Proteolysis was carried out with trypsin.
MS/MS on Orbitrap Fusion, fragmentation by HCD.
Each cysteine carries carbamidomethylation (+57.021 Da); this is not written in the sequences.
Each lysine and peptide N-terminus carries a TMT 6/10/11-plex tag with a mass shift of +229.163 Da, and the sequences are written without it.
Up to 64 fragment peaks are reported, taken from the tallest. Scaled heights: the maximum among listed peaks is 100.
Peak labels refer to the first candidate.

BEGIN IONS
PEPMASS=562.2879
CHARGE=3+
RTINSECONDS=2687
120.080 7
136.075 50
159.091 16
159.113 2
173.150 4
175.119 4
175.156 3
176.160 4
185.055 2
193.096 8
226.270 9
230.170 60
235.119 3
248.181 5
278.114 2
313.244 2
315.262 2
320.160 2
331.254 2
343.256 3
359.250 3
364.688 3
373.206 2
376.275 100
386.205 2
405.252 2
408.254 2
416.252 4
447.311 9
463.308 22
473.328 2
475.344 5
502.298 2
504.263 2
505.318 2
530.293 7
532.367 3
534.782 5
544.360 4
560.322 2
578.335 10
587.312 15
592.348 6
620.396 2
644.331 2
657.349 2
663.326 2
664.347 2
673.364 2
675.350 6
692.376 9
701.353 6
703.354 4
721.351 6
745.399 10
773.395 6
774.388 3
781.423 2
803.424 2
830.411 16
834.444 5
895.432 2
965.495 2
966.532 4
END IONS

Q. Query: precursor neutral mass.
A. (m/z − 1.00728) × 3 = 1683.842 Da.

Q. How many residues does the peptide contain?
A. Its length is 10 residues.

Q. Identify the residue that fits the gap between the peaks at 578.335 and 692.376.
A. The peaks are 114.041 apart, matching asparagine (N) with residue mass 114.043.

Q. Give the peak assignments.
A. 136.075 = imm. Y, 159.091 = imm. W, 230.170 = tag ion, 278.114 = int YN, 359.250 = y1-17, 376.275 = y1, 416.252 = b1, 463.308 = y2, 502.298 = a2, 530.293 = b2, 560.322 = y3-18, 578.335 = y3, 587.312 = b3, 675.350 = y4-17, 692.376 = y4, 745.399 = a4, 773.395 = b4, 830.411 = b5, 895.432 = y6-17

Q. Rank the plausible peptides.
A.
#1 WNGWGYNDSK | 0.99

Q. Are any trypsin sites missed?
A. Missed cleavages: none.

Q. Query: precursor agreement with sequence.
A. The theoretical m/z is 562.2876, which gives an error of +0.5 ppm.